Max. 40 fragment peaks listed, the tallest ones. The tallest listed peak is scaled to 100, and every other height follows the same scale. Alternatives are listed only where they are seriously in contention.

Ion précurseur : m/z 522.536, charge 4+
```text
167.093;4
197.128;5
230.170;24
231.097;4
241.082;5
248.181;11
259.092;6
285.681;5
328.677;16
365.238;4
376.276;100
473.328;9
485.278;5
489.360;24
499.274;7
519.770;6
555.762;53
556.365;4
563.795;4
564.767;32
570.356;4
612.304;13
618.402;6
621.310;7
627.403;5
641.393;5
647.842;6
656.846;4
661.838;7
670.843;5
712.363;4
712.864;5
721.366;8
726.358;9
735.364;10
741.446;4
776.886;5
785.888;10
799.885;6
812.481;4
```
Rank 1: EEVDVRREDLVEEIK(tmt), 99%
Modified residues: a TMT 6/10/11-plex tag on K15
Monoisotopic mass: 2086.1109 Da
Explained intensity: 68%
Protein match: Histidine--tRNA ligase, cytoplasmic (HARS1, P12081)
Position in protein: 485-499
Organism: Homo sapiens
What each peak is:
whole tag: 230.170
a2: 231.097
b2-H2O: 241.082
b2: 259.092
y1: 376.276
y2: 489.360
b9-H2O(2+): 555.762
b9(2+): 564.767
b10-H2O(2+): 612.304
y3: 618.402
b10(2+): 621.310
b11-H2O(2+): 661.838
b11(2+): 670.843
b12-H2O(2+): 726.358
b12(2+): 735.364
b13(2+): 799.885

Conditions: Source organism: Homo sapiens. Sample conditions: material: lung tissue; clinical group: never-smoker lung adenocarcinoma without EGFR or ALK alteration; extract: tryptic peptides, high-pH reversed-phase fraction, global proteome; fraction: 20. Digested with trypsin. Recorded with HCD fragmentation (instrument: Q Exactive).